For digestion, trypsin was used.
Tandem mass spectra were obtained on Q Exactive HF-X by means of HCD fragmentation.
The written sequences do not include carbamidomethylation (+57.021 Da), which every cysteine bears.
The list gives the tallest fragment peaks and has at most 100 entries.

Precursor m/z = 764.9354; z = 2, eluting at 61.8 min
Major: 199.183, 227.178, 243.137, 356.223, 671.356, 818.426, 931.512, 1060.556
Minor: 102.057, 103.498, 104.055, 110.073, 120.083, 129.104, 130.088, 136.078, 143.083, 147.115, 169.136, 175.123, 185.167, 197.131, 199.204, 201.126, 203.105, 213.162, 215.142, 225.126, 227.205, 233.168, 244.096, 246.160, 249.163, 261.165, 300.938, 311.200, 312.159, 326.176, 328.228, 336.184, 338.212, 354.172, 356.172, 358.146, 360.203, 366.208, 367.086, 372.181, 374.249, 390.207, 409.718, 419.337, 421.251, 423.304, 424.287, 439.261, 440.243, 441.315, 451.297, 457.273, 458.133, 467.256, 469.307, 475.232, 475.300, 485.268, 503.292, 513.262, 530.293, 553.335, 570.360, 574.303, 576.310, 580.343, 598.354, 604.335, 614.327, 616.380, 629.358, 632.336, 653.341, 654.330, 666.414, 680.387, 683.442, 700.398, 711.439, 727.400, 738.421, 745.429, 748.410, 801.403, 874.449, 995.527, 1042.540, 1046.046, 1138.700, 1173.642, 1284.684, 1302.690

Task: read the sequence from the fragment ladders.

The precursor ion (m/z 764.9354, charge 2+) has a neutral mass of 1527.856 Da.

y ions in order from the C-terminus, measured from water plus a proton (19.018):
y1 175.123: +156.105 = R
y2 246.160: +71.037 = A
y3 360.203: +114.043 = N
y4 475.232: +115.029 = D
y5 574.303: +99.071 = V
y6 671.356: +97.053 = P
y7 818.426: +147.070 = F
y8 931.512: +113.086 = L/I
y9 1060.556: +129.044 = E
y10 1173.642: +113.086 = L/I
y11 1302.690: +129.048 = E
Delta mass, final y ion to intact peptide (MH+): 226.17 = tentatively L/I + L/I

The b ions, taken from the N-terminus, build up from a proton (1.007):
b2 227.178: +226.171 = tentatively L/I + L/I
b3 356.223: +129.045 = E
b4 469.307: +113.084 = L/I
b5 598.354: +129.047 = E
b6 711.439: +113.085 = L/I

The steps fix (226.171 Da)ELELFPVDNAR, where a mass stands for residues that they leave open. Leu and Ile weigh the same, so both are written L.

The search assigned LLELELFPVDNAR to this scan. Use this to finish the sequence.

The gap of 226.171 is LL, calculated 226.168.
Total: 1527.830 Da calculated, 1527.856 Da from the precursor.

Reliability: high, 99%
What each peak is: y1 175.123 | y2 246.160 | y3 360.203 | y4 475.232 | y5 574.303 | y6 671.356 | y6^2 336.184 | y7 818.426 | y7^2 409.718 | y8 931.512 | y9 1060.556 | y10 1173.642 | y11 1302.690 | b2 227.178 | b3 356.223 | b4 469.307 | b5 598.354 | b6 711.439 | y6-H2O 653.341 | y6-NH3 654.330 | y7-NH3 801.403 | y9-H2O 1042.540 | y11-H2O 1284.684 | b3-H2O 338.212 | b4-H2O 451.297 | b5-H2O 580.343 | a2 199.183 | a3 328.228 | a4 441.315 | a5 570.360 | a6 683.442 | int PV-CO 169.136 | int PV 197.131 | int LE-CO 215.142 | int LE-H2O 225.126 | int LF-CO 233.168 | int LE 243.137 | int LF 261.165 | int PVD 312.159 | int ELE-H2O 354.172 | int ELE 372.181 | int ELF 390.207 | int LELE 485.268 | int LELF 503.292 | imm. E 102.057 | imm. F 120.083